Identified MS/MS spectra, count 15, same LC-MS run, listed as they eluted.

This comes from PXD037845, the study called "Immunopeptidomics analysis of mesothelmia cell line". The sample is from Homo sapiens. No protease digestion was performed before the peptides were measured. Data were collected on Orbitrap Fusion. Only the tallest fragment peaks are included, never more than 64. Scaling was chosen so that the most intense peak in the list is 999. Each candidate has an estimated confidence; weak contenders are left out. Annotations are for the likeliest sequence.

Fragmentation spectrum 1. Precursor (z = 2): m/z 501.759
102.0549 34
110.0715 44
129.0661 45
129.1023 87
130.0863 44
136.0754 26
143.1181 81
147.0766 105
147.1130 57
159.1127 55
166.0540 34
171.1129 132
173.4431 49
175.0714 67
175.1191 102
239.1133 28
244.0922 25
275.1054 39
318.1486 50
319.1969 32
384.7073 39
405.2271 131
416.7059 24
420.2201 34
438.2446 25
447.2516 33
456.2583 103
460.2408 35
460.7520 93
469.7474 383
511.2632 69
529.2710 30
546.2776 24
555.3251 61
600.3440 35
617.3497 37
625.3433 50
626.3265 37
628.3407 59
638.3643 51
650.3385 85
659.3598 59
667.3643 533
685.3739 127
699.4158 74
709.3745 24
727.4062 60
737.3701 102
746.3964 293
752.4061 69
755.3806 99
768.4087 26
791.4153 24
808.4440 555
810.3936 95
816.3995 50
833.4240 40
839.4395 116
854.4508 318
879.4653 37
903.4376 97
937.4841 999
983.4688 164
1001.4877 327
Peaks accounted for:
| m/z | ion |
|---|---|
| 147.11 | y1 +K |
| 319.20 | y3 +TA |
| 456.26 | y4 +H |
| 555.33 | y5 +V |
| 816.40 | y7 +NM(+15.99) |
| 903.44 | y8 +S |
| 129.10 | y1-H2O |
| 130.09 | y1-NH3 |
| 438.24 | y4-H2O |
| 638.36 | y6-CH4SO |
| 752.41 | y7-CH4SO |
| 839.44 | y8-CH4SO |
| 159.11 | a2 |
| 110.07 | imm H |
Proposed peptide: VSNM(+15.99)VHTAK
Estimated confidence: good
Not ruled out: nothing close
Share of listed intensity explained: 13%
Protein match: Rab3 GTPase-activating protein catalytic subunit (RAB3GAP1, Q15042)

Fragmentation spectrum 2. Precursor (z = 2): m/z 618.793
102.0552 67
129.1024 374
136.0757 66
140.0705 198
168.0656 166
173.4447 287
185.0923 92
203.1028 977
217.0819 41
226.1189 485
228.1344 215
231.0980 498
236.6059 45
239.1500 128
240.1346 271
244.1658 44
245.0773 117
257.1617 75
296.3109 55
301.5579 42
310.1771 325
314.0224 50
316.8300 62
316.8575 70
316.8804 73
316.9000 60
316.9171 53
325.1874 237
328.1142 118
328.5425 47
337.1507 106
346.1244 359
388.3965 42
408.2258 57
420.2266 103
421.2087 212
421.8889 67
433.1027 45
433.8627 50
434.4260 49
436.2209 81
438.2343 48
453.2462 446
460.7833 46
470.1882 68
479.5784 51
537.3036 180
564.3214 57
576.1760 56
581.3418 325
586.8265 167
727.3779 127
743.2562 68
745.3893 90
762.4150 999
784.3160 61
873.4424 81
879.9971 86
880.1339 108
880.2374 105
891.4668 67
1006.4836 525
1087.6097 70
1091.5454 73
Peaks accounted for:
| m/z | ion |
|---|---|
| 310.18 | y2 +KY |
| 438.23 | y3 +Q |
| 537.30 | y4 +V |
| 762.42 | y6 +PQ |
| 1006.48 | y8 +DE |
| 231.10 | b2 +TE |
| 346.12 | b3 +D |
| 420.23 | y3-H2O |
| 421.21 | y3-NH3 |
| 745.39 | y6-NH3 |
| 873.44 | y7-H2O |
| 328.11 | b3-H2O |
| 203.10 | a2 |
| 217.08 | int(ED-CO) |
| 226.12 | int(PQ) |
| 228.13 | int(QV) |
| 245.08 | int(ED) |
| 257.16 | int(QK) |
| 325.19 | int(PQV) |
| 453.25 | int(PQVQ) |
| 470.19 | int(DEPQ) |
| 581.34 | int(PQVQK) |
| 102.06 | imm E |
| 136.08 | imm Y |
Proposed peptide: TEDEPQVQKY
Estimated confidence: firm
Not ruled out: nothing close
Share of listed intensity explained: 64%
Protein match: Mitogen-activated protein kinase 12 (MAPK12, P53778)

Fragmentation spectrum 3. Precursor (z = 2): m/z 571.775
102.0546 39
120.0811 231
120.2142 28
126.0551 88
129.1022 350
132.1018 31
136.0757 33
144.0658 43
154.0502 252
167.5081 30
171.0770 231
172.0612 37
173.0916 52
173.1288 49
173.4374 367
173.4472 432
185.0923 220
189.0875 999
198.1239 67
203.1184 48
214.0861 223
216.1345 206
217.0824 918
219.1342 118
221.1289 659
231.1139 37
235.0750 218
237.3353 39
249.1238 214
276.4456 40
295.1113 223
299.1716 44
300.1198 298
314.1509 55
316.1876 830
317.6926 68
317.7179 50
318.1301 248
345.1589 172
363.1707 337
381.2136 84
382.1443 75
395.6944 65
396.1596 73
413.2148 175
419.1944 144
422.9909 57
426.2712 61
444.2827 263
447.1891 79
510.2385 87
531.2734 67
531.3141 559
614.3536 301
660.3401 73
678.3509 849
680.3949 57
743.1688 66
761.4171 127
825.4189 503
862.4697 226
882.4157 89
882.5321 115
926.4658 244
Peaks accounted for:
| m/z | ion |
|---|---|
| 132.10 | y1 +I |
| 219.13 | y2 +S |
| 316.19 | y3 +P |
| 444.28 | y4 +K |
| 531.31 | y5 +S |
| 678.35 | y6 +M(+15.99) |
| 825.42 | y7 +F |
| 413.21 | y7²⁺ |
| 926.47 | y8 +T |
| 217.08 | b2 +SE |
| 318.13 | b3 +T |
| 426.27 | y4-H2O |
| 614.35 | y6-CH4SO |
| 660.34 | y6-H2O |
| 761.42 | y7-CH4SO |
| 381.21 | y7-CH4SO²⁺ |
| 862.47 | y8-CH4SO |
| 300.12 | b3-H2O |
| 447.19 | b4-H2O |
| 189.09 | a2 |
| 185.09 | int(PS) |
| 198.12 | int(SK-H2O) |
| 216.13 | int(SK) |
| 221.13 | int(TF-CO) |
| 231.11 | int(TF-H2O) |
| 235.08 | int(M(+15.99)S) |
| 249.12 | int(TF) |
| 295.11 | int(FM(+15.99)) |
| 345.16 | int(M(+15.99)SK-H2O) |
| 363.17 | int(M(+15.99)SK) |
| 382.14 | int(FM(+15.99)S) |
| 396.16 | int(TFM(+15.99)) |
| 510.24 | int(FM(+15.99)SK) |
| 102.05 | imm E |
| 120.08 | imm F |
Proposed peptide: SETFM(+15.99)SKPSI
Estimated confidence: firm
Not ruled out: nothing close
Share of listed intensity explained: 75%

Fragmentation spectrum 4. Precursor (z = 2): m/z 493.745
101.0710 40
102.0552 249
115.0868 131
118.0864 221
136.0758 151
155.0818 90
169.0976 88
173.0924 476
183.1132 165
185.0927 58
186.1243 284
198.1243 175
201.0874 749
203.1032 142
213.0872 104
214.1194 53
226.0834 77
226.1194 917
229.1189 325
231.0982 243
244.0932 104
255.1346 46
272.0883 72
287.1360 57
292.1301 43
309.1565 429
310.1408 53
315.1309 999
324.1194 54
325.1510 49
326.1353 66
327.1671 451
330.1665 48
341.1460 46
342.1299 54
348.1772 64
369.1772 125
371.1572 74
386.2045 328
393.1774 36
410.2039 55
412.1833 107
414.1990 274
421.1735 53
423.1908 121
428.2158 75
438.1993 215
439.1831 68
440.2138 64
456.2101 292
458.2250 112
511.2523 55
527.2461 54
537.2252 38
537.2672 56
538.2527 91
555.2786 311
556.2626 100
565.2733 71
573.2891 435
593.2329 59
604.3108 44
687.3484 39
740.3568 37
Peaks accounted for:
| m/z | ion |
|---|---|
| 118.09 | y1 +V |
| 348.18 | y3 +TE |
| 573.29 | y5 +PQ |
| 201.09 | b2 +AE |
| 315.13 | b3 +N |
| 414.20 | b4 +V |
| 511.25 | b5 +P |
| 740.36 | b7 +QT |
| 229.12 | y2-H2O |
| 330.17 | y3-H2O |
| 458.23 | y4-H2O |
| 555.28 | y5-H2O |
| 556.26 | y5-NH3 |
| 173.09 | a2 |
| 287.14 | a3 |
| 386.20 | a4 |
| 309.16 | int(PQT-H2O) |
| 327.17 | int(PQT) |
| 440.21 | int(ENVP) |
| 456.21 | int(PQTE) |
| 101.07 | imm Q |
| 102.06 | imm E |
Proposed peptide: AENVPQTEV
Estimated confidence: firm
Not ruled out: nothing close
Share of listed intensity explained: 57%
Protein match: E3 ubiquitin-protein ligase HECTD1 (HECTD1, Q9ULT8)

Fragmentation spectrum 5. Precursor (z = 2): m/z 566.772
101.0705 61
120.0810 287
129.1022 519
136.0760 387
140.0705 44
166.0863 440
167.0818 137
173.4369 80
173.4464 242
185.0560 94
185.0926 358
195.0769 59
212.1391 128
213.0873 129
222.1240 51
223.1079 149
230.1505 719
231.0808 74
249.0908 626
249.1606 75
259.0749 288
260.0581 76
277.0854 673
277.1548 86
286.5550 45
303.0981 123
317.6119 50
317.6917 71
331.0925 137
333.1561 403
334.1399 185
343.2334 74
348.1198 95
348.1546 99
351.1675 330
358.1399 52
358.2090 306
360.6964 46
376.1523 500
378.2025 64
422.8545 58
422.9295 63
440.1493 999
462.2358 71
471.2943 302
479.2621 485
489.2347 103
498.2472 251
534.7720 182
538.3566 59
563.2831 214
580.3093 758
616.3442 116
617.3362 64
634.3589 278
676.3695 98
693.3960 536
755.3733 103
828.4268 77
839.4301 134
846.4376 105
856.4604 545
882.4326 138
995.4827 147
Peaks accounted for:
| m/z | ion |
|---|---|
| 166.09 | y1 +F |
| 223.11 | y2 +G |
| 351.17 | y3 +Q |
| 479.26 | y4 +K |
| 580.31 | y5 +T |
| 693.40 | y6 +I |
| 856.46 | y7 +Y |
| 277.09 | b2 +M(+15.99)E |
| 440.15 | b3 +Y |
| 333.16 | y3-H2O |
| 334.14 | y3-NH3 |
| 462.24 | y4-NH3 |
| 563.28 | y5-NH3 |
| 676.37 | y6-NH3 |
| 839.43 | y7-NH3 |
| 213.09 | b2-CH4SO |
| 259.07 | b2-H2O |
| 376.15 | b3-CH4SO |
| 489.23 | b4-CH4SO |
| 846.44 | b7-CH4SO |
| 249.09 | a2 |
| 534.77 | parent-CH4SO²⁺ |
| 212.14 | int(TK-H2O) |
| 230.15 | int(TK) |
| 249.16 | int(YI-CO) |
| 277.15 | int(YI) |
| 343.23 | int(ITK) |
| 358.21 | int(TKQ) |
| 378.20 | int(YIT) |
| 471.29 | int(ITKQ) |
| 101.07 | imm Q |
| 120.08 | imm F |
| 136.08 | imm Y |
Proposed peptide: M(+15.99)EYITKQGF
Estimated confidence: firm
Not ruled out: nothing close
Share of listed intensity explained: 73%
Protein match: BTB/POZ domain-containing protein KCTD6 (KCTD6, Q8NC69)

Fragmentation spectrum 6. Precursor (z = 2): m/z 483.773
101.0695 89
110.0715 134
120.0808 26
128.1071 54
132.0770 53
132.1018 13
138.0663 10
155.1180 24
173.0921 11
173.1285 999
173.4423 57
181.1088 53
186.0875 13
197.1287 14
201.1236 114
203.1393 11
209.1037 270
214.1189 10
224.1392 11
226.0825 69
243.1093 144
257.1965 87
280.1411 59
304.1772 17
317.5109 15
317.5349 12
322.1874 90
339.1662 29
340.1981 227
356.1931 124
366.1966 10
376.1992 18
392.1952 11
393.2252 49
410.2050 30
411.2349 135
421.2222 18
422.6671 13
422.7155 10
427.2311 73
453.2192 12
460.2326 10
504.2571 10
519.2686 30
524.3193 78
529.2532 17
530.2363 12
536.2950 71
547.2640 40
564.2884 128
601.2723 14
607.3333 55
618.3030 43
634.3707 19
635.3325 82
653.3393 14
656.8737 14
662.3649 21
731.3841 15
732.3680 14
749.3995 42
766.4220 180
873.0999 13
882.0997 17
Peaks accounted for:
| m/z | ion |
|---|---|
| 132.10 | y1 +L |
| 203.14 | y2 +A |
| 340.20 | y3 +H |
| 411.23 | y4 +A |
| 524.32 | y5 +L |
| 766.42 | y7 +NQ |
| 201.12 | b2 +TV |
| 322.19 | y3-H2O |
| 393.23 | y4-H2O |
| 749.40 | y7-NH3 |
| 173.13 | a2 |
| 181.11 | int(AH-CO) |
| 209.10 | int(AH) |
| 214.12 | int(VN) |
| 243.11 | int(NQ) |
| 280.14 | int(AHA) |
| 356.19 | int(NQL) |
| 427.23 | int(NQLA) |
| 101.07 | imm Q |
| 110.07 | imm H |
Proposed peptide: TVNQLAHAL
Estimated confidence: firm
Not ruled out: nothing close
Share of listed intensity explained: 70%

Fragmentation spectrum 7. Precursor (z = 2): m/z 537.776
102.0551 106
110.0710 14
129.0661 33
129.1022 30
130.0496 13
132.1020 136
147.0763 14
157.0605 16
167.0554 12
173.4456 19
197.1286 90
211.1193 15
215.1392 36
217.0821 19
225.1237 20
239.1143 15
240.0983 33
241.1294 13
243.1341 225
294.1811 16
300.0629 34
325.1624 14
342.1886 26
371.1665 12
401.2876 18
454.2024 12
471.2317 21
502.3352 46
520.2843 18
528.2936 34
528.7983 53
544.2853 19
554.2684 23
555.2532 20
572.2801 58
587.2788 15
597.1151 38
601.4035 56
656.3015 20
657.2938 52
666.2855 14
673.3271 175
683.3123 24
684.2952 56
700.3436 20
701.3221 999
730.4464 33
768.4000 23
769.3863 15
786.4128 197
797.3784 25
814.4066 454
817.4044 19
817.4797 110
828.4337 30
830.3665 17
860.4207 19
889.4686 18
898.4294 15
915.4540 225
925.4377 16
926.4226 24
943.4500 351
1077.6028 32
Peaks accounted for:
| m/z | ion |
|---|---|
| 132.10 | y1 +L |
| 889.47 | y7 |
| 342.19 | b3 +NAR |
| 471.23 | b4 +E |
| 572.28 | b5 +T |
| 701.32 | b6 +E |
| 814.41 | b7 +L |
| 943.45 | b8 +E |
| 243.13 | y2-H2O |
| 325.16 | b3-NH3 |
| 454.20 | b4-NH3 |
| 554.27 | b5-H2O |
| 555.25 | b5-NH3 |
| 683.31 | b6-H2O |
| 684.30 | b6-NH3 |
| 797.38 | b7-NH3 |
| 925.44 | b8-H2O |
| 926.42 | b8-NH3 |
| 544.29 | a5 |
| 673.33 | a6 |
| 786.41 | a7 |
| 915.45 | a8 |
| 102.06 | imm E |
Proposed peptide: NARETELEL
Estimated confidence: firm
Not ruled out: nothing close
Share of listed intensity explained: 74%
Protein match: Dynactin subunit 1 (DCTN1, Q14203)

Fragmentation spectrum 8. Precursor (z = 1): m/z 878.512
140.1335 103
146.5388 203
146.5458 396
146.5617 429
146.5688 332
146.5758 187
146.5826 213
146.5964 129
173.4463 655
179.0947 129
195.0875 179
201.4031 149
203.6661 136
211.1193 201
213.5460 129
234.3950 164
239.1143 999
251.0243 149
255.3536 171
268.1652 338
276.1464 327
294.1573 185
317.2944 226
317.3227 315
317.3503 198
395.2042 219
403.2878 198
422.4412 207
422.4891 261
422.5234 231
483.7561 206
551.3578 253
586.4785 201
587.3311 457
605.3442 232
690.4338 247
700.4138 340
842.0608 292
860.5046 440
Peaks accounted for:
| m/z | ion |
|---|---|
| 239.11 | b2 +HT |
| 395.20 | b4 +VG |
| 605.34 | b6 +PL |
| 587.33 | b6-H2O |
| 700.41 | b7-H2O |
| 211.12 | a2 |
| 860.50 | parent-H2O |
| 268.17 | int(GPL) |
Proposed peptide: HTVGPLLAA
Estimated confidence: good
Not ruled out: nothing close
Share of listed intensity explained: 31%
Protein match: Laminin subunit alpha-5 (LAMA5, O15230)

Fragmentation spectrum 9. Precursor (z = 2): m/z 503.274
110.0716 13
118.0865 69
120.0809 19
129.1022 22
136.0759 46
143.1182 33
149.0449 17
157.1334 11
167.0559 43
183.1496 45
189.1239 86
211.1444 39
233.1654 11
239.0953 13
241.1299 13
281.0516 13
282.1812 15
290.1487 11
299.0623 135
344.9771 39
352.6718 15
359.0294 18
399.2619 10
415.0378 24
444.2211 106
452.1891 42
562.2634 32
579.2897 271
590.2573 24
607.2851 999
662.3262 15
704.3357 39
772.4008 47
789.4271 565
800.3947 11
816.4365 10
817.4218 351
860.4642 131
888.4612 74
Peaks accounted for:
| m/z | ion |
|---|---|
| 118.09 | y1 +V |
| 189.12 | y2 +A |
| 399.26 | y4 +PL |
| 444.22 | b4 |
| 607.29 | b5 +Y |
| 704.34 | b6 +P |
| 352.67 | b6²⁺ |
| 817.42 | b7 +L |
| 888.46 | b8 +A |
| 590.26 | b5-NH3 |
| 800.39 | b7-NH3 |
| 579.29 | a5 |
| 789.43 | a7 |
| 860.46 | a8 |
| 183.15 | int(PL-CO) |
| 211.14 | int(PL) |
| 282.18 | int(PLA) |
| 136.08 | imm Y |
Proposed peptide: RETGYPLAV
Estimated confidence: firm
Not ruled out: nothing close
Share of listed intensity explained: 83%
Protein match: Ubiquitin carboxyl-terminal hydrolase 5 (USP5, P45974)

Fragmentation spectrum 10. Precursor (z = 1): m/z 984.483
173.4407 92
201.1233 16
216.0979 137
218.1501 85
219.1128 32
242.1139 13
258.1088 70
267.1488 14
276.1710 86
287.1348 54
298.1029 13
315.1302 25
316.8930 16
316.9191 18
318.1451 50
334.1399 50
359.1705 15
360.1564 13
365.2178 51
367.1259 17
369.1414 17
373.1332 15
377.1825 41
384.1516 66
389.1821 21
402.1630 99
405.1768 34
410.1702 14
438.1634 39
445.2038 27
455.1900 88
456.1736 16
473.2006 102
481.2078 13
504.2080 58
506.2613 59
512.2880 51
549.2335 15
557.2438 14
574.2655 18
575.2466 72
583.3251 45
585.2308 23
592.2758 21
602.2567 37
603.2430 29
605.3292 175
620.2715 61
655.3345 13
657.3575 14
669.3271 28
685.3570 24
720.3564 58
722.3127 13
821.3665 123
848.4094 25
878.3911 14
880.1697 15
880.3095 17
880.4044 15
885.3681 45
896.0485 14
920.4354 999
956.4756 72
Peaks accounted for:
| m/z | ion |
|---|---|
| 218.15 | y2 +KA |
| 365.22 | y3 +F |
| 512.29 | y4 +F |
| 583.33 | y5 +A |
| 216.10 | b2 +SQ |
| 287.13 | b3 +A |
| 402.16 | b4 +D |
| 473.20 | b5 +A |
| 620.27 | b6 +F |
| 384.15 | b4-H2O |
| 455.19 | b5-H2O |
| 456.17 | b5-NH3 |
| 602.26 | b6-H2O |
| 603.24 | b6-NH3 |
| 445.20 | a5 |
| 592.28 | a6 |
| 258.11 | int(ADA) |
| 315.13 | int(QAD) |
| 334.14 | int(DAF) |
| 405.18 | int(ADAF) |
| 481.21 | int(DAFF) |
Proposed peptide: SQADAFFKA
Estimated confidence: firm
Not ruled out: nothing close
Share of listed intensity explained: 32%
Protein match: VPS35 endosomal protein-sorting factor-like (VPS35L, Q7Z3J2)

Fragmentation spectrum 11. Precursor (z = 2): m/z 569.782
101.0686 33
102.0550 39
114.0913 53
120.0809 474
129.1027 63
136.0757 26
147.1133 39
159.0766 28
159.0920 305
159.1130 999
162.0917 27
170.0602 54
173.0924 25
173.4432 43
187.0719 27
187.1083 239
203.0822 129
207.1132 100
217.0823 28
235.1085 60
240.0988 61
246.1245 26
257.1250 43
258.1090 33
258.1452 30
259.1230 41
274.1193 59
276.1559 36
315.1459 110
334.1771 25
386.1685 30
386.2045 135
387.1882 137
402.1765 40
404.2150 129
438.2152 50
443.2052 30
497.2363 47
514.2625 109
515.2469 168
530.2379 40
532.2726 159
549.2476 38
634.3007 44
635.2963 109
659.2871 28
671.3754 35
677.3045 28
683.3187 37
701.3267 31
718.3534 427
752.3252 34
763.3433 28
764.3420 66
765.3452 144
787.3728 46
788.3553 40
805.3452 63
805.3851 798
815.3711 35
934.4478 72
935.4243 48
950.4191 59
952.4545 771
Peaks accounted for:
| m/z | ion |
|---|---|
| 147.11 | y1 +K |
| 276.16 | y2 +E |
| 404.22 | y3 +Q |
| 532.27 | y4 +Q |
| 718.35 | y5 +W |
| 805.39 | y6 +S |
| 952.45 | y7 +F |
| 187.11 | b2 +SV |
| 334.18 | b3 +F |
| 129.10 | y1-H2O |
| 258.15 | y2-H2O |
| 386.20 | y3-H2O |
| 387.19 | y3-NH3 |
| 514.26 | y4-H2O |
| 515.25 | y4-NH3 |
| 701.33 | y5-NH3 |
| 787.37 | y6-H2O |
| 788.36 | y6-NH3 |
| 934.45 | y7-H2O |
| 935.42 | y7-NH3 |
| 159.11 | a2 |
| 207.11 | int(FS-CO) |
| 235.11 | int(FS) |
| 240.10 | int(QE-H2O) |
| 246.12 | int(SW-CO) |
| 257.13 | int(QQ) |
| 258.11 | int(QE) |
| 274.12 | int(SW) |
| 315.15 | int(WQ) |
| 386.17 | int(QQE) |
| 402.18 | int(SWQ) |
| 443.21 | int(WQQ) |
| 530.24 | int(SWQQ) |
| 549.25 | int(FSWQ) |
| 102.06 | imm E |
| 120.08 | imm F |
| 159.09 | imm W |
Proposed peptide: SVFSWQQEK
Estimated confidence: firm
Not ruled out: nothing close
Share of listed intensity explained: 82%
Protein match: Centromere protein F (CENPF, P49454)

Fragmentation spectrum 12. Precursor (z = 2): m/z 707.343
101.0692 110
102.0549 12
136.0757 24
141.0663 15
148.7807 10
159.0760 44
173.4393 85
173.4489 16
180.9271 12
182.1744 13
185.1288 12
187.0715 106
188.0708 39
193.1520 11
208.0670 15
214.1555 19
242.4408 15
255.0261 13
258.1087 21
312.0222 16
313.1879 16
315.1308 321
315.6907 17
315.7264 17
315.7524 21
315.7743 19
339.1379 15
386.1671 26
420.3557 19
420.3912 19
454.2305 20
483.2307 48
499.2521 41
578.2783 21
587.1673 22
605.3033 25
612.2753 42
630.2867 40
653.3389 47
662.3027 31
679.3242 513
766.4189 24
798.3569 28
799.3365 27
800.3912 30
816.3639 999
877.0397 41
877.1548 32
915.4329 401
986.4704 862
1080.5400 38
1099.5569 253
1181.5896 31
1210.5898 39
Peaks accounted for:
| m/z | ion |
|---|---|
| 816.36 | y6 |
| 915.43 | y7 +V |
| 986.47 | y8 +A |
| 1099.56 | y9 +I |
| 187.07 | b2 +GE |
| 315.13 | b3 +Q |
| 499.25 | b5 +IA |
| 1080.54 | b10 |
| 605.30 | b11²⁺ +E |
| 798.36 | y6-H2O |
| 799.34 | y6-NH3 |
| 1210.59 | y10-NH3 |
| 159.08 | a2 |
| 185.13 | int(IA) |
| 258.11 | int(EQ) |
| 313.19 | int(QIA) |
| 483.23 | int(PRND) |
| 612.28 | int(PRNDE) |
| 102.05 | imm E |
Proposed peptide: GEQIAVPRNDEW
Estimated confidence: firm
Not ruled out: nothing close
Share of listed intensity explained: 70%
Protein match: Cytoplasmic dynein 1 intermediate chain 2 (DYNC1I2, Q13409)

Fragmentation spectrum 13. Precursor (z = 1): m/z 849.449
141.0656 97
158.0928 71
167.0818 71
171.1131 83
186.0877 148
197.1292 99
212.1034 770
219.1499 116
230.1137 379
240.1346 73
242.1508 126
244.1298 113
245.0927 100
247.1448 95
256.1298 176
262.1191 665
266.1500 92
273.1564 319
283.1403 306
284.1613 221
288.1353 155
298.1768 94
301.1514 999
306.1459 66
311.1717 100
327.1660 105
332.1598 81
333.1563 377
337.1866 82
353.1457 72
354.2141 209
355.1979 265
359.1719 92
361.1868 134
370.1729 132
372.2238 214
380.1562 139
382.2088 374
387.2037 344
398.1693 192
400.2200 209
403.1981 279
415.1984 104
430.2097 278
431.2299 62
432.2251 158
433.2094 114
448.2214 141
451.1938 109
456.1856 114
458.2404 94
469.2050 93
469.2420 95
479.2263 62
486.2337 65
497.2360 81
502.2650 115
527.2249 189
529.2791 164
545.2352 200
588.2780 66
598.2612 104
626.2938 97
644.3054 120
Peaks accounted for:
| m/z | ion |
|---|---|
| 230.11 | b3 +GTA |
| 301.15 | b4 +A |
| 400.22 | b5 +V |
| 171.11 | y2-H2O |
| 432.23 | y4-H2O |
| 433.21 | y4-NH3 |
| 283.14 | b4-H2O |
| 382.21 | b5-H2O |
| 529.28 | b6-H2O |
| 644.31 | b7-NH3 |
| 273.16 | a4 |
| 372.22 | a5 |
| 242.15 | int(AAV) |
| 244.13 | int(TAA) |
| 333.16 | int(FNA) |
| 361.19 | int(VFN) |
Proposed peptide: GTAAVFNAV
Estimated confidence: good
Not ruled out: nothing close
Share of listed intensity explained: 37%
Protein match: Hydroxymethylglutaryl-CoA synthase, cytoplasmic (HMGCS1, Q01581)

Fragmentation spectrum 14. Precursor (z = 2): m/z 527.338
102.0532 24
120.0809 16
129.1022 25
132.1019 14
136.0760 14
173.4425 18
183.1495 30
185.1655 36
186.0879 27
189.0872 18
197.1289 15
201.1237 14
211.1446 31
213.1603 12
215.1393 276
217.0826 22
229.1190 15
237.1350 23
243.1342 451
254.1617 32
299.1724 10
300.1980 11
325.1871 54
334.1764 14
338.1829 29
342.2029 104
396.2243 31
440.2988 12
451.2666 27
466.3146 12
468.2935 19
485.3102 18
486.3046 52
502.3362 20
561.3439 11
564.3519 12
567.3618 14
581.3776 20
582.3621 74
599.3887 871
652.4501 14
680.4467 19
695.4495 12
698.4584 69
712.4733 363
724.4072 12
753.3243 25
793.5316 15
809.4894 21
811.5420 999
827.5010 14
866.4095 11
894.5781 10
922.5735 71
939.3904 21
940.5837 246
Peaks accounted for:
| m/z | ion |
|---|---|
| 132.10 | y1 +I |
| 502.34 | y4 +RTL |
| 599.39 | y5 +P |
| 300.20 | y5²⁺ |
| 712.47 | y6 +I |
| 811.54 | y7 +V |
| 940.58 | y8 +E |
| 243.13 | b2 +LE |
| 342.20 | b3 +V |
| 809.49 | b7 |
| 922.57 | b8 +L |
| 485.31 | y4-NH3 |
| 581.38 | y5-H2O |
| 582.36 | y5-NH3 |
| 695.45 | y6-NH3 |
| 793.53 | y7-H2O |
| 215.14 | a2 |
| 894.58 | a8 |
| 183.15 | int(IP-CO) |
| 185.17 | int(VI-CO) |
| 201.12 | int(EV-CO) |
| 211.14 | int(IP) |
| 213.16 | int(VI) |
| 229.12 | int(EV) |
| 254.16 | int(PR) |
| 466.31 | int(VIPR) |
| 468.29 | int(IPRT) |
Proposed peptide: LEVIPRTLI
Estimated confidence: firm
Not ruled out: nothing close
Share of listed intensity explained: 85%
Protein match: T-complex protein 1 subunit gamma (CCT3, P49368)

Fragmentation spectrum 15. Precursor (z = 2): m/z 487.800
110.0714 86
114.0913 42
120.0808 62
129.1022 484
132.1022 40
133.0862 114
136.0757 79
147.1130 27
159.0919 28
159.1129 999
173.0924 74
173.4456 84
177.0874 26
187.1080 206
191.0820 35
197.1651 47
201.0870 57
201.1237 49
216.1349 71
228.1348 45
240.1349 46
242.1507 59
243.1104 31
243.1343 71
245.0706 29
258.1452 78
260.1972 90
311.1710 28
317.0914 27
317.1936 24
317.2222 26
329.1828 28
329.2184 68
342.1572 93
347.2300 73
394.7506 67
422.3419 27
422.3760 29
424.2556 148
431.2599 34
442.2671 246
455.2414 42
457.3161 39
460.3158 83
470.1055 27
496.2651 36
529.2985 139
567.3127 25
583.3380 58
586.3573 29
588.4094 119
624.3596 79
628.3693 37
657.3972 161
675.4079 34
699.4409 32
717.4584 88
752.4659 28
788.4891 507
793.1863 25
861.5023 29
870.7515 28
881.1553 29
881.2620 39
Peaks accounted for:
| m/z | ion |
|---|---|
| 132.10 | y1 +L |
| 260.20 | y2 +K |
| 347.23 | y3 +S |
| 460.32 | y4 +L |
| 588.41 | y5 +K |
| 717.46 | y6 +E |
| 788.49 | y7 +A |
| 394.75 | y7²⁺ |
| 187.11 | b2 +SV |
| 258.15 | b3 +A |
| 628.37 | b6 +EKL |
| 114.09 | y1-H2O |
| 329.22 | y3-H2O |
| 699.44 | y6-H2O |
| 240.13 | b3-H2O |
| 159.11 | a2 |
| 173.09 | int(AE-CO) |
| 201.09 | int(AE) |
| 201.12 | int(LS) |
| 216.13 | int(SK) |
| 311.17 | int(AEK-H2O) |
| 329.18 | int(AEK) |
| 442.27 | int(AEKL) |
| 457.32 | int(KLSK) |
Proposed peptide: SVAEKLSKL
Estimated confidence: firm
Not ruled out: nothing close
Share of listed intensity explained: 56%
Protein match: Spatacsin (SPG11, Q96JI7)